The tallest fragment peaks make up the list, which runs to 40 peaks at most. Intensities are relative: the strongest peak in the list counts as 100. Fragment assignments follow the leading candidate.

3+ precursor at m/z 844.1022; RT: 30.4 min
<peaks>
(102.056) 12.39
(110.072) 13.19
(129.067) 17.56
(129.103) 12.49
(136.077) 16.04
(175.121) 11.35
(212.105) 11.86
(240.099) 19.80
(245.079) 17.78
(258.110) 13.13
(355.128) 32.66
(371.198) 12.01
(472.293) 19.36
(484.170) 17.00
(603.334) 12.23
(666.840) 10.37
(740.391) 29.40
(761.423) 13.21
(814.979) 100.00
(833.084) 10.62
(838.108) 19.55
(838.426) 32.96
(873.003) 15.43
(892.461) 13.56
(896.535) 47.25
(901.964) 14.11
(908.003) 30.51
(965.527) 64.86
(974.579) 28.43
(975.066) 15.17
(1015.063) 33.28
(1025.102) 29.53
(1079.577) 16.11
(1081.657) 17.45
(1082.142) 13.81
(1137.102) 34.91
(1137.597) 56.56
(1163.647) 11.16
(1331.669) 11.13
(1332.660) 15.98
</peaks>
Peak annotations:
814.979	y14++
965.527	y17++
1137.597	y20++ isotope
1137.102	y20++
1015.063	y18++
838.426	p-NH3+++
355.128	b3-H2O
908.003	y16++
740.391	y6
240.099	b2-H2O
838.108	p-H2O+++
472.293	y4
245.079	int DE
484.170	b4-H2O
1079.577	y19++
110.072	imm(H)
258.110	b2
102.056	a1
603.334	y5
212.105	int PN
175.121	y1
1163.647	y10
Ranking:
  EQDEVDADPLRVPNVIHMPLSR (99%)
Chemical formula: C108H176N32O36S
Calculated mass: 2529.2646 Da
Bonds covered: 11 of 21
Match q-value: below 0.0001
Organism: Acididesulfobacillus acetoxydans
Neutral mass: 2529.285 Da
Residues whose order the peaks leave open: E1-Q2, A7-D8, P9-V12, P13-I16, P19-S21

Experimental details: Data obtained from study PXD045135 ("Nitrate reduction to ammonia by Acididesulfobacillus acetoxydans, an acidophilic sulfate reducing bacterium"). The biological material was derived from Acididesulfobacillus acetoxydans. Sample details: strain: DSM 29876; material: cells; medium: anoxic basal medium with glycerol and yeast extract; time: mid-exponential phase; treatment: nitrate as electron acceptor (20 mM nitrate). Enzyme used for proteolysis: trypsin. Fragmentation: HCD; instrument: Orbitrap Exploris 480.